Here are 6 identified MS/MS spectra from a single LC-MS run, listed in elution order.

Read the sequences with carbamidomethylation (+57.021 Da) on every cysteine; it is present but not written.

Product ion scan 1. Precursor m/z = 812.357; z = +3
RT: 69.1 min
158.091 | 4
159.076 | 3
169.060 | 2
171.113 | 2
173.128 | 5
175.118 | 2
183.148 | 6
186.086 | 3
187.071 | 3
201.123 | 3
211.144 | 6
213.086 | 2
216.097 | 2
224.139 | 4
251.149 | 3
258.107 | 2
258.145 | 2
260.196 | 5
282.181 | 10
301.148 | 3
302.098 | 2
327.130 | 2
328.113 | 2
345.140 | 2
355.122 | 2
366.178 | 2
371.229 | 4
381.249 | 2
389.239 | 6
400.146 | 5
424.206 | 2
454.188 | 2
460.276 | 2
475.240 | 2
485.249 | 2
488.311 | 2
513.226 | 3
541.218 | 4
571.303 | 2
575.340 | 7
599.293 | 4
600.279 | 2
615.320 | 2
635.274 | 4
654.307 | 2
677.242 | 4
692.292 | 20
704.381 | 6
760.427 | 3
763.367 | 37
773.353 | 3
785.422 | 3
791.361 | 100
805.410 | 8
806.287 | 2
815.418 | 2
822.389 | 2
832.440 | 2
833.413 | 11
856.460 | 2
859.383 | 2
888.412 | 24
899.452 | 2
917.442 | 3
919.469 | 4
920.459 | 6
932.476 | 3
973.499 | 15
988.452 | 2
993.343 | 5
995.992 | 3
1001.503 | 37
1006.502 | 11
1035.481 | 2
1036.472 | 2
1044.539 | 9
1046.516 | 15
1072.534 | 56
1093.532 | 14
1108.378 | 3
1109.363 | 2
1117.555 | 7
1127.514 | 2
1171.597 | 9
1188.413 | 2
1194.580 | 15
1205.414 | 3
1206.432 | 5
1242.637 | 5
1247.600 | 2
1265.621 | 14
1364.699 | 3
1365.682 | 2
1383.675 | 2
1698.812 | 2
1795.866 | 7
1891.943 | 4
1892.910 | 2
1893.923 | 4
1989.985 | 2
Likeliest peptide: SLFHNPHVNALPDGYEDEHDE
Estimated probability: 90%
Other contenders: none close
Ion assignments: 1046.516 = b9 | 833.413 = b7 | 805.410 = a7 | 1117.555 = b10 | 400.146 = y3 | 993.343 = y8 | 173.128 = a2 | 599.293 = b5 | 932.476 = b8 | 1205.414 = y10 | 201.123 = b2 | 1108.378 = y9 | 485.249 = b4 | 571.303 = a5

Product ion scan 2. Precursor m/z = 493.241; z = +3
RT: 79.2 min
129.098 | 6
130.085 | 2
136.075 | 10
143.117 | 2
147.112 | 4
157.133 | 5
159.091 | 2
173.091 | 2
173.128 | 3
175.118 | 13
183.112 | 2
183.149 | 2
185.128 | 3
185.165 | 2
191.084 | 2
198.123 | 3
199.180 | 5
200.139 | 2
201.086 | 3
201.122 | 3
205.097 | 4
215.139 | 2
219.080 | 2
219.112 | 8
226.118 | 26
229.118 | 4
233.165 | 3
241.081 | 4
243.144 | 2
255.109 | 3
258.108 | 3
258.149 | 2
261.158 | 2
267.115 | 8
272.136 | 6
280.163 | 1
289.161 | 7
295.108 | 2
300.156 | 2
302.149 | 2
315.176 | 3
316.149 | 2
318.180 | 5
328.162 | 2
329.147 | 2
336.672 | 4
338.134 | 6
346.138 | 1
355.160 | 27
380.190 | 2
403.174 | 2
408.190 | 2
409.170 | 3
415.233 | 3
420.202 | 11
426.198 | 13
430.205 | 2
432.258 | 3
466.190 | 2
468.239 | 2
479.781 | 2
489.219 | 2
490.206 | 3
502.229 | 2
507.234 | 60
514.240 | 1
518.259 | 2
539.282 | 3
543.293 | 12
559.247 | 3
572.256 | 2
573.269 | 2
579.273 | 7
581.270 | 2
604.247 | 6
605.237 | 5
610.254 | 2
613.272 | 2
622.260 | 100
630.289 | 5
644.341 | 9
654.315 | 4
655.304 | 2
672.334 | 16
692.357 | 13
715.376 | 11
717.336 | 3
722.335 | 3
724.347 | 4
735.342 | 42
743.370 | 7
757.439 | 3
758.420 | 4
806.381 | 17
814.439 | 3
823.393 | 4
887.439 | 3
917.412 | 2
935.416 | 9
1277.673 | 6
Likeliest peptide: FGIPQEAIDSMNR
Estimated probability: 99%
Other contenders: none close
Ion assignments: 622.260 = y5 | 507.234 = y4 | 735.342 = y6 | 355.160 = int. PQE | 226.118 = int. PQ | 806.381 = y7 | 672.334 = b6 | 426.198 = int. PQEA | 175.118 = y1 | 543.293 = b5 | 420.202 = y3 | 715.376 = a7 | 935.416 = y8 | 644.341 = a6 | 743.370 = b7 | 289.161 = y2 | 272.136 = y2-NH3 | 604.247 = y5-H2O | 318.180 = b3 | 605.237 = y5-NH3 | 157.133 = int. AI-CO | 229.118 = int. ID | 205.097 = b2 | 415.233 = b4 | 717.336 = y6-H2O | 201.122 = int. ID-CO | 198.123 = int. PQ-CO | 490.206 = y4-NH3 | 539.282 = int. PQEAI | 201.086 = int. EA | 258.108 = int. QE | 185.128 = int. AI | 489.219 = y4-H2O | 917.412 = y8-H2O | 173.091 = int. EA-CO | 655.304 = b6-NH3 | 300.156 = int. AID | 219.080 = int. SM | 191.084 = int. SM-CO | 316.149 = int. IDS | 403.174 = y3-NH3 | 329.147 = int. QEA | 572.256 = y10-NH3++

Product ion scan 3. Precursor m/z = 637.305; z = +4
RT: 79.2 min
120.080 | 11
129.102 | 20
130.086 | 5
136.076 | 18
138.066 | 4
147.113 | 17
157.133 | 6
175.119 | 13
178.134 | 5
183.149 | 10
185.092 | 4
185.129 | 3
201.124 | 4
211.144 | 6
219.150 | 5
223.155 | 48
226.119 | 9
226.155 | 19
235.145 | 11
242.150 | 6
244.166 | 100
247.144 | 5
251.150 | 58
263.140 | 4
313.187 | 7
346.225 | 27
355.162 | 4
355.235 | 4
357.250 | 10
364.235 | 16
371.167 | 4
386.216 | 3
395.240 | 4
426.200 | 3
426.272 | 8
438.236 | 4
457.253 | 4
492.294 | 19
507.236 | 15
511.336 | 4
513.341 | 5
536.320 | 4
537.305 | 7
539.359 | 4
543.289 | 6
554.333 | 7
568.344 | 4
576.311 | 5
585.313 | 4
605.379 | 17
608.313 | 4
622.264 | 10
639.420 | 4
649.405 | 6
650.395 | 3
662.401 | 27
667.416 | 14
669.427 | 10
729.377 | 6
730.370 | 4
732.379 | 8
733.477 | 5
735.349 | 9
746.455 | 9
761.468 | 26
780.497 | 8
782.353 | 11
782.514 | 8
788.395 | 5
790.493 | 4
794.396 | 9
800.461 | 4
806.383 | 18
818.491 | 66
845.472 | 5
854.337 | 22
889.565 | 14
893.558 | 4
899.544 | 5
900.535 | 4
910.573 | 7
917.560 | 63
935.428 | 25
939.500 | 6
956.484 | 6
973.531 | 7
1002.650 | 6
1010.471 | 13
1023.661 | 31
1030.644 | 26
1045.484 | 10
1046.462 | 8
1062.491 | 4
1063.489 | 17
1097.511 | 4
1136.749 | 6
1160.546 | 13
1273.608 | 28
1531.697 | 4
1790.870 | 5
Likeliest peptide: HKNENTEPFPSYEQIFQAPNR
Estimated probability: 90%
Other contenders: none close
Ion assignments: 1273.608 = precursor++ | 136.076 = immonium Y | 1010.471 = y17-H2O++ | 175.119 = y1 | 120.080 = immonium F | 1045.484 = b17++ | 732.379 = y6 | 973.531 = y8 | 956.484 = y8-NH3 | 845.472 = y7 | 585.313 = y5 | 457.253 = y4 | 1097.511 = b9 | 386.216 = y3
Probably mixed in: HLIQLGVGVIPK [z=2] - 147.113 = y1 | 244.166 = y2 | 251.150 = b2 | 357.250 = y3 | 364.235 = b3 | 492.294 = b4 | 513.341 = y5 | 605.379 = b5 | 662.401 = b6 | 669.427 = y7 | 761.468 = b7 | 782.514 = y8 | 818.491 = b8 | 910.573 = y9 | 917.560 = b9 | 1023.661 = y10 | 1030.644 = b10 | 1136.749 = y11

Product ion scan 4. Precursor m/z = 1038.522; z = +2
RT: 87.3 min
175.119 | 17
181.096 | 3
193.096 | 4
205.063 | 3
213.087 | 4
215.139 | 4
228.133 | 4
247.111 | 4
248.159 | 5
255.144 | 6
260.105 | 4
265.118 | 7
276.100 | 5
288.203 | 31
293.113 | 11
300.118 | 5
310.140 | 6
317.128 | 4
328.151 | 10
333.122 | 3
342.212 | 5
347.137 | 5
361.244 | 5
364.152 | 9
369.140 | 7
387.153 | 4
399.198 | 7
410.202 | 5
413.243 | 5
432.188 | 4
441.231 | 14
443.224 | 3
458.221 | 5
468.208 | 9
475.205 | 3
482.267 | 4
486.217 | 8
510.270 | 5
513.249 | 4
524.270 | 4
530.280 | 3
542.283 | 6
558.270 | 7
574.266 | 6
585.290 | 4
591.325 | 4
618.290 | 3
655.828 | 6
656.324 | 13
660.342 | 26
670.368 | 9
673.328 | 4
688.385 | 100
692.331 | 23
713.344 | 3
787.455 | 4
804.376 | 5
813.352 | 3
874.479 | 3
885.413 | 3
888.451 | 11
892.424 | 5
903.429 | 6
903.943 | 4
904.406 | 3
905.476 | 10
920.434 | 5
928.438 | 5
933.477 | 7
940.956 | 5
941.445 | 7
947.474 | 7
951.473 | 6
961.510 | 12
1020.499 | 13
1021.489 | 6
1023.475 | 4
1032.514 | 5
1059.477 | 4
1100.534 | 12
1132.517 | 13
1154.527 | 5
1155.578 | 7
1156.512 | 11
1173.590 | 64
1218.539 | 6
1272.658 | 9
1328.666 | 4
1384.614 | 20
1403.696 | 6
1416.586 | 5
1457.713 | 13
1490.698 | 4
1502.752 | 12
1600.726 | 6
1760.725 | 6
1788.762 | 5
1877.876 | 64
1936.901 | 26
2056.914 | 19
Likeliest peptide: AAGM[Oxidation]QVVMVPDSSVPTELTK
Estimated probability: 99%
Other contenders: none close
Ion assignments: 688.385 = y6 | 1173.590 = y11 | 441.231 = int. PTEL | 1502.752 = y14 | 961.510 = y9 | 670.368 = y6-H2O | 1272.658 = y12 | 486.217 = int. PDSSV | 1155.578 = y11-H2O | 574.266 = b6 | 903.429 = b9 | 1403.696 = y13 | 804.376 = b8 | 361.244 = y3 | 300.118 = int. PDS | 347.137 = b4 | 248.159 = y2 | 276.100 = int. AGM[Oxidation] | 673.328 = b7 | 787.455 = y7 | 432.188 = int. GM[Oxidation]QV | 591.325 = y5 | 333.122 = int. GM[Oxidation]Q | 874.479 = y8 | 475.205 = b5 | 885.413 = b9-H2O

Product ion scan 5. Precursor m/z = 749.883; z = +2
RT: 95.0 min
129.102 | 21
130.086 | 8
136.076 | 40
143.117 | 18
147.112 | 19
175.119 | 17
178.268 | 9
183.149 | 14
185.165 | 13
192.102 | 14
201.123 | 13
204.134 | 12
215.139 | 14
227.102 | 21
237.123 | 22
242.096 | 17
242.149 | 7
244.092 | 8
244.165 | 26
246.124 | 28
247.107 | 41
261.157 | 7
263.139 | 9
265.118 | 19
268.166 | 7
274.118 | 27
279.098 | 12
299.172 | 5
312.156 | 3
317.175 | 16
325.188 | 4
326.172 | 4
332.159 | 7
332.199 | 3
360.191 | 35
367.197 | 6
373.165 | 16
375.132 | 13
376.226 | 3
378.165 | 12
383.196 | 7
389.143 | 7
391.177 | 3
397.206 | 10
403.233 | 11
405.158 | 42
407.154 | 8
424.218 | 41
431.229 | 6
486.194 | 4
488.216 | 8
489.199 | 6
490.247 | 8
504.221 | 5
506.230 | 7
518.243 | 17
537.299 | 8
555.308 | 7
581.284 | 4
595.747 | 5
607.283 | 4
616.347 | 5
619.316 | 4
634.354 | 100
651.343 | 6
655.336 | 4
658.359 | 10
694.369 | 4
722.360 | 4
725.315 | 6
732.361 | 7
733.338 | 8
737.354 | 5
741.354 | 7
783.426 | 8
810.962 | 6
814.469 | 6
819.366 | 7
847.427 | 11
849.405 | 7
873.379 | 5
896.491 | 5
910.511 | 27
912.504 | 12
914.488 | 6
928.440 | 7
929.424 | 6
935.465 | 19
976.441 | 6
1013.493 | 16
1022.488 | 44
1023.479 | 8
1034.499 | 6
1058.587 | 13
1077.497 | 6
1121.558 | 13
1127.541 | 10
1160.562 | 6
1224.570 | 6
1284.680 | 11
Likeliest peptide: YTLVSWDPIGYGK
Estimated probability: 99%
Other contenders: none close
Ion assignments: 634.354 = y6 | 1022.488 = y9 | 247.107 = b2-H2O | 424.218 = y4 | 136.076 = immonium Y | 360.191 = b3-H2O | 237.123 = a2 | 129.102 = y1-H2O | 935.465 = y8 | 147.112 = y1 | 265.118 = b2 | 1121.558 = y10 | 204.134 = y2 | 488.216 = int. VSWD | 130.086 = y1-NH3 | 537.299 = y5 | 268.166 = int. PIG | 389.143 = int. SWD | 367.197 = y3 | 431.229 = int. PIGY | 326.172 = int. DPI | 486.194 = int. SWDP

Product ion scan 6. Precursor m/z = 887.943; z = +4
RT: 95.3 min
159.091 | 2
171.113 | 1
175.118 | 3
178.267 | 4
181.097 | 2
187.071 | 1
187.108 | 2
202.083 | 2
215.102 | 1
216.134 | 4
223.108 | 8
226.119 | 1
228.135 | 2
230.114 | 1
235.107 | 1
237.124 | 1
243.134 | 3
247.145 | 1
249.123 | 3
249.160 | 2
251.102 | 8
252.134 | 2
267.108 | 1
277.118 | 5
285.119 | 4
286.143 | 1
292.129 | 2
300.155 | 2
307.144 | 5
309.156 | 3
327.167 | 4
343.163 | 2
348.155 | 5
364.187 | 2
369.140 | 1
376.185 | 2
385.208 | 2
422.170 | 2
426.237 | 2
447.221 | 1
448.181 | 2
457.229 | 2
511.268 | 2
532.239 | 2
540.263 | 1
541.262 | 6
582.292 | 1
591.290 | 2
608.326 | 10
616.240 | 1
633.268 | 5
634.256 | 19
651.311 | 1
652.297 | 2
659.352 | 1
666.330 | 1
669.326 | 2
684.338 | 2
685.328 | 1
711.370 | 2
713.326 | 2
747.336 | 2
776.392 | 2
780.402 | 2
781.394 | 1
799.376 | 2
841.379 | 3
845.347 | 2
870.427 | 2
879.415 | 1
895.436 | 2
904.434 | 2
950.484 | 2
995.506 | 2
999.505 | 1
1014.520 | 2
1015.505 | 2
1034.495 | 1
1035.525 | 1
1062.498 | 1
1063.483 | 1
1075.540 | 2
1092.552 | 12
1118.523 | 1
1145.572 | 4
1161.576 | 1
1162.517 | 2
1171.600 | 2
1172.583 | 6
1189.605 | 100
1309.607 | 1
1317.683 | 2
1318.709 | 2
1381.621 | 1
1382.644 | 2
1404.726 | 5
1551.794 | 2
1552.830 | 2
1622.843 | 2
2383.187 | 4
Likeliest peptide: SYIEGYQPTQVDVAVFEAFSKPPTNATPHAQR
Estimated probability: 99%
Other contenders: none close
Ion assignments: 1189.605 = y11 | 1092.552 = y10 | 608.326 = y5 | 223.108 = a2 | 251.102 = b2 | 1172.583 = y11-NH3 | 541.262 = int. PTQVD | 348.155 = int. FEA | 1404.726 = y13 | 277.118 = int. FE | 216.134 = int. SK | 327.167 = int. QPT | 243.134 = int. IE | 841.379 = b7 | 249.123 = int. FE-CO | 309.156 = int. QPT-H2O | 175.118 = y1 | 364.187 = b3 | 1622.843 = y15 | 1171.600 = y11-H2O | 713.326 = b6 | 1317.683 = y12 | 376.185 = int. VFE | 776.392 = y14++ | 995.506 = y9 | 532.239 = b5-H2O | 385.208 = int. VDVA | 228.135 = int. QV | 1551.794 = y14 | 780.402 = y7 | 187.108 = int. VD-CO | 292.129 = int. YQ | 300.155 = int. IEG | 343.163 = int. QVD | 591.290 = y5-NH3 | 511.268 = y4 | 1075.540 = y10-NH3 | 659.352 = y12++ | 999.505 = y18++ | 230.114 = int. TQ | 171.113 = int. VA | 447.221 = int. AVFE | 1381.621 = b12 | 247.145 = int. VF | 226.119 = int. QP | 235.107 = int. FS | 215.102 = int. VD | 187.071 = int. EG

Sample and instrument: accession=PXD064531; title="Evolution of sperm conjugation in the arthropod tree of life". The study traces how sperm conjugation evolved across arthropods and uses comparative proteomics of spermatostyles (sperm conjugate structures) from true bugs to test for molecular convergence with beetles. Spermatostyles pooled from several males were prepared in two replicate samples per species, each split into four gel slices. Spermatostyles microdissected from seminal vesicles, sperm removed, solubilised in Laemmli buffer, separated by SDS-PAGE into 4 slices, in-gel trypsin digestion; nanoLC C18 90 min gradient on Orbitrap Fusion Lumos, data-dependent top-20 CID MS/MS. The sample: organism: Cuerna striata; material: spermatostyles (pooled from several males); extract: SDS-PAGE gel slice, in-gel tryptic digest; fraction: gel slice 4. For digestion, trypsin was used. Spectra were acquired on Orbitrap Fusion Lumos.